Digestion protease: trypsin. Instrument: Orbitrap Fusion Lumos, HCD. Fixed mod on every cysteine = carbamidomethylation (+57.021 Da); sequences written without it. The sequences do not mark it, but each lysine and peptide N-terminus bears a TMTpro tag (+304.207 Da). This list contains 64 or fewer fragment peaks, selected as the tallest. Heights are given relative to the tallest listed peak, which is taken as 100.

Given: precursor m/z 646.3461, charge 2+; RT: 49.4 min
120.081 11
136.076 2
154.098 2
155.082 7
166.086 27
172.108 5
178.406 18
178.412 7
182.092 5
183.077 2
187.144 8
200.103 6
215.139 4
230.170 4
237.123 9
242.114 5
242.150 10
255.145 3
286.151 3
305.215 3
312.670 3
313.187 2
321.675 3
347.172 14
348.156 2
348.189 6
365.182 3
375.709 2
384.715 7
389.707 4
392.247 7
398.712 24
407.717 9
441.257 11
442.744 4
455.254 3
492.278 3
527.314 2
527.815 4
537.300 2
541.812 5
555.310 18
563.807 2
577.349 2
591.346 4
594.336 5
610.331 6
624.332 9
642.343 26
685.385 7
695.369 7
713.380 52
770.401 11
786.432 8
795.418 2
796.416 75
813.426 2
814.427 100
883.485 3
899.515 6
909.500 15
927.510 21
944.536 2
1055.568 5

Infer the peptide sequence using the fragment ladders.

At charge 2+, a precursor m/z of 646.3461 gives a neutral mass of 1290.678 Da.

y series, reading in from the C-terminus, initial value water plus a proton (19.018):
y1 166.086: +147.068 = F
y2 237.123: +71.037 = A
y3 365.182: +128.059 = Q
Subtracting the last y ion from MH+: 926.50 = an unassigned stretch

b ions, from the N-terminus, starting at a proton (1.007):
b1 392.247: +391.240 = S with the terminal +304.21
b2 555.310: +163.063 = Y
b3 642.343: +87.033 = S
b4 713.380: +71.037 = A
b5 814.427: +101.047 = T
b6 927.510: +113.083 = L/I
b7 1055.568: +128.058 = Q
From the final b ion to the full peptide (MH+, water subtracted): 218.11 = a gap consistent with A + F

The matched sequence, SYSATIQAF, has a theoretical mass of 1290.678 Da. These steps cannot tell L from I.

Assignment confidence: 99%
Fragment assignments:
ion	m/z
imm F	120.081
imm Y	136.076
y1	166.086
internal QA-CO	172.108
internal TI-CO	187.144
internal QA	200.103
internal TI	215.139
y2	237.123
internal IQ	242.150
whole tag	305.215
internal IQA	313.187
y3-H2O	347.172
y3-NH3	348.156
y3	365.182
b1	392.247
a2	527.314
b2-H2O	537.300
b2	555.310
b3-H2O	624.332
b3	642.343
a4	685.385
b4-H2O	695.369
b4	713.380
a5	786.432
b5-H2O	796.416
b5	814.427
a6	899.515
b6-H2O	909.500
b6	927.510
b7	1055.568